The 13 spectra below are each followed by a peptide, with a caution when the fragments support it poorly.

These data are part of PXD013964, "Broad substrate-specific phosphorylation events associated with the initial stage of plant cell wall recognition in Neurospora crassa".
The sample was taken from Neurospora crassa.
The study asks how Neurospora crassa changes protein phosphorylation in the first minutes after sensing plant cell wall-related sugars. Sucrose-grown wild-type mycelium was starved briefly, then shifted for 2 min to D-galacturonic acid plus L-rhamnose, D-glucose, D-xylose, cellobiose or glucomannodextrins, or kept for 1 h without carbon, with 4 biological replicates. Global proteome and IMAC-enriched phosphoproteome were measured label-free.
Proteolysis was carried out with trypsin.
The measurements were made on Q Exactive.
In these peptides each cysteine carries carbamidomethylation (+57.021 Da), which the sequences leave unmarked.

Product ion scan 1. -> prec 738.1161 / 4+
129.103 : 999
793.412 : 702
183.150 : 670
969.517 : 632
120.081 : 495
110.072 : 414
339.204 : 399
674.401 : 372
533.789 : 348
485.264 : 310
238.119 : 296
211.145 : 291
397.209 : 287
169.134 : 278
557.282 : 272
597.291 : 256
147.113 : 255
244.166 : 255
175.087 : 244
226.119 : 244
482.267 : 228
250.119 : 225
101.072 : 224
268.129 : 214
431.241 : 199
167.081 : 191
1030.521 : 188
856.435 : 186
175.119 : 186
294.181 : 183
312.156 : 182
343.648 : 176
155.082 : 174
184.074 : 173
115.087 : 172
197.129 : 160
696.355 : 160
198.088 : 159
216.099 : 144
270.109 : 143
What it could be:
* KLGHSEFGLPIQSAAPSTPGT[Phospho]PVDSTFK, probability 35%
* KLGHSEFGLPIQSAAPST[Phospho]PGTPVDSTFK, probability 20%
* KLGHSEFGLPIQSAAPS[Phospho]TPGTPVDSTFK, probability 20%
* KLGHSEFGLPIQS[Phospho]AAPSTPGTPVDSTFK, probability 10%
Observed mass: 2948.435 Da
Explained peaks (first sequence):
- 129.103: y1-H2O
- 793.412: y7
- 969.517: b9
- 120.081: immonium F
- 110.072: immonium H
- 339.204: internal PIQ
- 533.789: b10++
- 485.264: b9++
- 397.209: y7++
- 597.291: y5
- 147.113: y1
- 482.267: y4
- 101.072: immonium Q
- 1030.521: y10-H3PO4
- 856.435: b8
- 294.181: y2
- 312.156: internal PVD
- 696.355: y6

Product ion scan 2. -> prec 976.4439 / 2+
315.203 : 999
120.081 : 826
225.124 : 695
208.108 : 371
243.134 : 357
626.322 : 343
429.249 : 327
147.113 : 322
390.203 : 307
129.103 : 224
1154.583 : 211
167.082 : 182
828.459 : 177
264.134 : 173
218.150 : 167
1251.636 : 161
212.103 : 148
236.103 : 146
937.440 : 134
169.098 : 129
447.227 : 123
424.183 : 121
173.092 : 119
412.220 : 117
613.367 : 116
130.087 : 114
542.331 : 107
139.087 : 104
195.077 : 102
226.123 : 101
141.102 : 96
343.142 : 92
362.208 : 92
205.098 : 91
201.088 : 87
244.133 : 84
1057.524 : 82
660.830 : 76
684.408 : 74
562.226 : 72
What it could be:
* [Acetyl]-SLFGSS[Phospho]PPNDGSAALNPAK, probability 95%
Mods: acetylation on the N-terminus and phosphorylation on S6
Chemical formula: C81H127N22O32P
Observed mass: 1950.873 Da
Explained peaks:
- 315.203: y3
- 120.081: immonium F
- 225.124: b2-H2O
- 243.134: b2
- 626.322: y13++
- 429.249: y4
- 147.113: y1
- 390.203: b3
- 129.103: y1-H2O
- 1154.583: y12
- 828.459: y9
- 218.150: y2
- 1251.636: y13
- 212.103: internal PN
- 169.098: internal PA
- 447.227: b4
- 424.183: internal PPND
- 412.220: y4-NH3
- 613.367: y6
- 130.087: y1-NH3
- 542.331: y5
- 141.102: internal PA-CO
- 362.208: a3
- 205.098: internal FG
- 1057.524: y11
- 660.830: y14-H3PO4++
- 684.408: y7

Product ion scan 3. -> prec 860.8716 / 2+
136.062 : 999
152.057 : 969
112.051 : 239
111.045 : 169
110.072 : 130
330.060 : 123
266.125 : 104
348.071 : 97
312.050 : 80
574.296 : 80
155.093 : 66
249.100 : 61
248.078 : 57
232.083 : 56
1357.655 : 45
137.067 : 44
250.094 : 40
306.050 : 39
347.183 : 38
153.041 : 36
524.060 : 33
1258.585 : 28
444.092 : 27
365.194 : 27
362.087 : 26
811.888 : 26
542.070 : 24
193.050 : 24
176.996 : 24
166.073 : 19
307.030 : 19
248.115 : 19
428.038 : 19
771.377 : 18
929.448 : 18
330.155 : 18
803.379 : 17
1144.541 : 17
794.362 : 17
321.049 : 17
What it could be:
* HQVNGSASAGAS[Phospho]PSGTGR, probability 85%
* HQVNGSAS[Phospho]AGASPSGTGR, probability 5%
Mods: phosphorylation on S12
Chemical formula: C64H106N25O29P
Observed mass: 1719.729 Da
Explained peaks (first sequence):
- 110.072: immonium H
- 266.125: b2
- 574.296: y6
- 249.100: b2-NH3
- 1357.655: y16-H3PO4
- 347.183: b3-H2O
- 1258.585: y15-H3PO4
- 365.194: b3
- 811.888: precursor-H3PO4++
- 248.115: b2-H2O
- 771.377: y9-H3PO4
- 929.448: y11-H3PO4
- 1144.541: y14-H3PO4

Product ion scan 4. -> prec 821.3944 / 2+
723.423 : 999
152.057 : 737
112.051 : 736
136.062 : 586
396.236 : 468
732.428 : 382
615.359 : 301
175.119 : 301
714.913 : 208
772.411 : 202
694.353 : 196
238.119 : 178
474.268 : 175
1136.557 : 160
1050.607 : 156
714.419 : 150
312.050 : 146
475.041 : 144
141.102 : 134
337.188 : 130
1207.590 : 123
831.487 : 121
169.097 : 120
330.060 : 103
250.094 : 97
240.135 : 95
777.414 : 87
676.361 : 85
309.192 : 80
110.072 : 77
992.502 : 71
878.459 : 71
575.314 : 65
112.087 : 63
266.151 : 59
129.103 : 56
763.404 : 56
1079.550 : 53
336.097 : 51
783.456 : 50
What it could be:
* RVAS[Phospho]PAVVS[Phospho]PGTGKR, probability 90%
Mods: phosphorylation on S4 and phosphorylation on S9
Chemical formula: C63H114N22O25P2
Observed mass: 1640.774 Da
Explained peaks:
- 396.236: b4-H3PO4
- 615.359: y6
- 175.119: y1
- 772.411: precursor-H3PO4++
- 694.353: y14-H3PO4++
- 1050.607: y11-H3PO4
- 112.087: immonium R-NH3
- 336.097: internal AS[Phospho]P
- 783.456: y8-H3PO4

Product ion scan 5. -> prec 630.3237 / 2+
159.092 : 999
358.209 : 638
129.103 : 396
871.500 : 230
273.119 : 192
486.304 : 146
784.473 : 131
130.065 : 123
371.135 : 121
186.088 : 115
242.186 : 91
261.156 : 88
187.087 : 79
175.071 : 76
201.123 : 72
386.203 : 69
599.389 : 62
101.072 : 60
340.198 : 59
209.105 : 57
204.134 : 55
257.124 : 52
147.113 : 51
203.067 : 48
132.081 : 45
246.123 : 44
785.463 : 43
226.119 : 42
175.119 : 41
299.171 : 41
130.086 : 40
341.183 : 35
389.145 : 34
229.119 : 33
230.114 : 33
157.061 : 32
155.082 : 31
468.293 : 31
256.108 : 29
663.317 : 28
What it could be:
* DSWSGQIKPGGK, probability 99%
Mods: none
Chemical formula: C55H86N16O18
Observed mass: 1258.633 Da
Explained peaks:
- 159.092: immonium W
- 358.209: y4
- 129.103: y1-H2O
- 871.500: y9
- 273.119: internal SGQ
- 486.304: y5
- 784.473: y8
- 371.135: b3-H2O
- 186.088: internal GQ
- 242.186: internal IK
- 261.156: y3
- 175.071: a2
- 386.203: internal SGQI
- 599.389: y6
- 101.072: immonium Q
- 340.198: y4-H2O
- 204.134: y2
- 147.113: y1
- 203.067: b2
- 299.171: internal GQI
- 130.086: y1-NH3
- 341.183: y4-NH3
- 389.145: b3
- 155.082: internal PG

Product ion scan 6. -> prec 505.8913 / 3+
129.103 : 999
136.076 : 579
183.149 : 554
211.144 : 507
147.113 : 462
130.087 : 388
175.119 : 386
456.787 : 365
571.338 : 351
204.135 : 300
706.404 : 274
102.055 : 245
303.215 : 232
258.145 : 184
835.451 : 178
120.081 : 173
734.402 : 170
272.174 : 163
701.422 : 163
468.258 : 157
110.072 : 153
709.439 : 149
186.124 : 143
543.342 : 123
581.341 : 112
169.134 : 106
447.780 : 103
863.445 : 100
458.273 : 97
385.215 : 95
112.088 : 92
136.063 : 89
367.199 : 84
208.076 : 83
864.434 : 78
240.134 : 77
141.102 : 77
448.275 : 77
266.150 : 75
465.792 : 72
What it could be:
* KNSSAT[Phospho]QDWDKR, probability 20%
* KNSS[Phospho]ATQDWDKR, probability 20%
* KNS[Phospho]SATQDWDKR, probability 15%
Observed mass: 1514.652 Da
Explained peaks (first sequence):
- 175.119: y1
- 303.215: y2
- 112.088: immonium R-NH3

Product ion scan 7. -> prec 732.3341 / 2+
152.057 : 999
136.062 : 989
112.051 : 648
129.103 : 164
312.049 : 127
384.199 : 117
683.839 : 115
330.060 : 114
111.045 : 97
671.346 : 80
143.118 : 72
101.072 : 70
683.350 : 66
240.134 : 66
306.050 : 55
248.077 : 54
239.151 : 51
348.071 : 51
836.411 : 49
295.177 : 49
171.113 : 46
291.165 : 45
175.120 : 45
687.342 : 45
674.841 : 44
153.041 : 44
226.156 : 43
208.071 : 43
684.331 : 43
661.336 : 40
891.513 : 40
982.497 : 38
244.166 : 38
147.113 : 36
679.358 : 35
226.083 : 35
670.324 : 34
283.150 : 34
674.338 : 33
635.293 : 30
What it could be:
* RGST[Phospho]PPTPGQNGSK, probability 55%
* RGS[Phospho]TPPTPGQNGSK, probability 35%
Observed mass: 1462.654 Da
Explained peaks (first sequence):
- 129.103: y1-H2O
- 384.199: b4-H3PO4
- 101.072: immonium Q
- 683.350: precursor-H3PO4++
- 291.165: y3
- 687.342: y7
- 982.497: y10
- 147.113: y1
- 679.358: b7-H3PO4
- 670.324: y7-NH3
- 283.150: b3-H2O

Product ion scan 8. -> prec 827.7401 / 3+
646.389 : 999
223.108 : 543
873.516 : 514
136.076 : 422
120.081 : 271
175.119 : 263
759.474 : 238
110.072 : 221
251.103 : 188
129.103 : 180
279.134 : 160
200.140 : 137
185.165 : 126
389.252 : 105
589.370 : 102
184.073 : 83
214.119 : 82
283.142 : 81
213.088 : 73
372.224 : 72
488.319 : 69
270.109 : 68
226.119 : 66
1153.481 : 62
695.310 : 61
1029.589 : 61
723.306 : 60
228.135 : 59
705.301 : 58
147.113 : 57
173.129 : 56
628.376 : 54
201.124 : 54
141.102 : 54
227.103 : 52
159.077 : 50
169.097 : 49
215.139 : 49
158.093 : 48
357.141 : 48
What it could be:
* SYFSTHPEFGPDSGVNIGTVTLR, probability 99%
Mods: none
Chemical formula: C111H165N29O36
Observed mass: 2480.198 Da
Explained peaks:
- 646.389: y6
- 223.108: a2
- 873.516: y8
- 136.076: immonium Y
- 120.081: immonium F
- 175.119: y1
- 759.474: y7
- 110.072: immonium H
- 251.103: b2
- 200.140: internal NI-CO
- 389.252: y3
- 589.370: y5
- 214.119: internal VN
- 213.088: internal PD
- 372.224: y3-NH3
- 488.319: y4
- 270.109: internal GPD
- 723.306: b6
- 228.135: internal NI
- 705.301: b6-H2O
- 173.129: internal TV-CO
- 628.376: y6-H2O
- 201.124: internal TV
- 227.103: internal PE
- 159.077: internal GT
- 215.139: internal TL
- 158.093: y1-NH3
- 357.141: internal GPDS

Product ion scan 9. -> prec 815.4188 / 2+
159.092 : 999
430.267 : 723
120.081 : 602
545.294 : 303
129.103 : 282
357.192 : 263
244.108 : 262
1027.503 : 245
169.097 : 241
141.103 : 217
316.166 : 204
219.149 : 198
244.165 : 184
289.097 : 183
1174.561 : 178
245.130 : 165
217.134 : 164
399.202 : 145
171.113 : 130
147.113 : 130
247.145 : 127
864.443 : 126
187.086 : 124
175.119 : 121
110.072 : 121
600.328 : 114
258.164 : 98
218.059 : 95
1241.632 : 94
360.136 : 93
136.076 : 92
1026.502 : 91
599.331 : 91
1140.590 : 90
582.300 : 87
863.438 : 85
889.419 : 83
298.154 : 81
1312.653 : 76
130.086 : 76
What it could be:
* IGWVGDINTEDPSVK, probability 90%
Mods: none
Chemical formula: C72H112N18O25
Observed mass: 1628.823 Da
Explained peaks:
- 159.092: immonium W
- 430.267: y4
- 545.294: y5
- 129.103: y1-H2O
- 357.192: b3
- 1174.561: y11
- 171.113: b2
- 147.113: y1
- 889.419: y8
- 130.086: y1-NH3

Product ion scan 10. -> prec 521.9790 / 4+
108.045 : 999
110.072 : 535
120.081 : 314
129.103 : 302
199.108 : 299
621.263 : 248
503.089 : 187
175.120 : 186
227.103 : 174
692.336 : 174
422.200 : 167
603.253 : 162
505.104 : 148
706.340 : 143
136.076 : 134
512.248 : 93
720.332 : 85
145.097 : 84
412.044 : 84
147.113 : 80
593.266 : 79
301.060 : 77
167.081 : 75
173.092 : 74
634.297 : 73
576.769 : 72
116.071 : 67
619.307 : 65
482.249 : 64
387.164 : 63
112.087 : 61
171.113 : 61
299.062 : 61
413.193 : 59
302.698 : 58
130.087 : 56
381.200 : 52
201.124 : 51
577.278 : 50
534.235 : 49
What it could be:
* DRDFSVPEPTHSHTHS[Phospho]R, probability 85%
* DRDFSVPEPTHSHT[Phospho]HSR, probability 10%
Mods: phosphorylation on S16
Chemical formula: C84H126N29O32P
Observed mass: 2083.887 Da
Explained peaks (first sequence):
- 110.072: immonium H
- 120.081: immonium F
- 621.263: b5
- 175.120: y1
- 692.336: a6
- 422.200: y7-H3PO4++
- 603.253: b5-H2O
- 706.340: y6-H3PO4
- 720.332: b6
- 593.266: a5
- 634.297: y11-H3PO4++
- 619.307: y5-H3PO4
- 482.249: y4-H3PO4
- 387.164: b3
- 112.087: immonium R-NH3
- 381.200: y3-H3PO4
- 534.235: b4

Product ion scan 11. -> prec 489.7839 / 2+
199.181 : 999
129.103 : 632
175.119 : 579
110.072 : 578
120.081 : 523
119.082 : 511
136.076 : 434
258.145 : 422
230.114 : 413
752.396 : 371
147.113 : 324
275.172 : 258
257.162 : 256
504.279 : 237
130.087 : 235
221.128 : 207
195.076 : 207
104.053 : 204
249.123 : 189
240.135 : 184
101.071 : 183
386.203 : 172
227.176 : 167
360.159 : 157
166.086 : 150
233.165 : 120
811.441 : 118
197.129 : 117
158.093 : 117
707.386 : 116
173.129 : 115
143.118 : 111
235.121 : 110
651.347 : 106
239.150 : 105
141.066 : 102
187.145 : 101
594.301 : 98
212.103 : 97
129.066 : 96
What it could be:
* LITFTQQK, probability 99%
Mods: none
Chemical formula: C45H75N11O13
Observed mass: 977.553 Da
Explained peaks:
- 199.181: a2
- 129.103: y1-H2O
- 120.081: immonium F
- 258.145: y2-NH3
- 752.396: y6
- 147.113: y1
- 275.172: y2
- 257.162: y2-H2O
- 504.279: y4
- 130.087: y1-NH3
- 101.071: immonium Q
- 386.203: y3-NH3
- 227.176: b2
- 651.347: y5

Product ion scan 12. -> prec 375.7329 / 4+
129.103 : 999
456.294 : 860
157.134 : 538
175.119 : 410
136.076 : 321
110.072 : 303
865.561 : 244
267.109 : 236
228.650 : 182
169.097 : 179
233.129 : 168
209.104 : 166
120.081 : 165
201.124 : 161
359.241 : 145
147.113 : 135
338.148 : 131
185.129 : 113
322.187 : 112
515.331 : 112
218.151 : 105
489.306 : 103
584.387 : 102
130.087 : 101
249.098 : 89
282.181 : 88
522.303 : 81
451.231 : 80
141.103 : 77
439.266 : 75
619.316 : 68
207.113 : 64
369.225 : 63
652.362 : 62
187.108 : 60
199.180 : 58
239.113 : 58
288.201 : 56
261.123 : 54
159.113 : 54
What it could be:
* ALLAHEPALKPALR, probability 99%
Mods: none
Chemical formula: C69H118N20O17
Observed mass: 1498.902 Da
Explained peaks:
- 456.294: y4
- 157.134: a2
- 175.119: y1
- 110.072: immonium H
- 865.561: y8
- 267.109: internal HE
- 228.650: y4++
- 169.097: internal PA
- 209.104: internal AH
- 359.241: y3
- 338.148: internal AHE
- 185.129: b2
- 322.187: internal LAH
- 584.387: y5
- 249.098: internal HE-H2O
- 282.181: internal PAL
- 451.231: internal LAHE
- 141.103: internal PA-CO
- 439.266: y12+++
- 239.113: internal HE-CO
- 288.201: y2

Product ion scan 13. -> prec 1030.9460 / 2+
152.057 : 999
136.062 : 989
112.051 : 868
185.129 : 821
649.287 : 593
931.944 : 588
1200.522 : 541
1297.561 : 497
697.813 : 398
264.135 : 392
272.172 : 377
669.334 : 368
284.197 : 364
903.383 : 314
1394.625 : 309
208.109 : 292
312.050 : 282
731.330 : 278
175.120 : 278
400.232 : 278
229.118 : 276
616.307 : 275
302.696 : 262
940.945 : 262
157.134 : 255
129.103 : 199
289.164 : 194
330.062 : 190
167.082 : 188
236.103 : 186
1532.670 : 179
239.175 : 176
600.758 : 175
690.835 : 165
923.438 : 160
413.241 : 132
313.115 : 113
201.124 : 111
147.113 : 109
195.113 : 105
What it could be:
* ALVESS[Phospho]PPPAEGDDSEGAPR, probability 60%
* ALVES[Phospho]SPPPAEGDDSEGAPR, probability 40%
Observed mass: 2059.877 Da
Explained peaks (first sequence):
- 185.129: b2
- 649.287: y13++
- 1200.522: y12
- 1297.561: y13
- 697.813: y14++
- 272.172: y2
- 284.197: b3
- 903.383: y9
- 1394.625: y14
- 731.330: y7
- 175.120: y1
- 400.232: y4
- 229.118: internal VE
- 616.307: y6
- 157.134: a2
- 600.758: y12++
- 413.241: b4
- 201.124: internal VE-CO
- 195.113: internal PP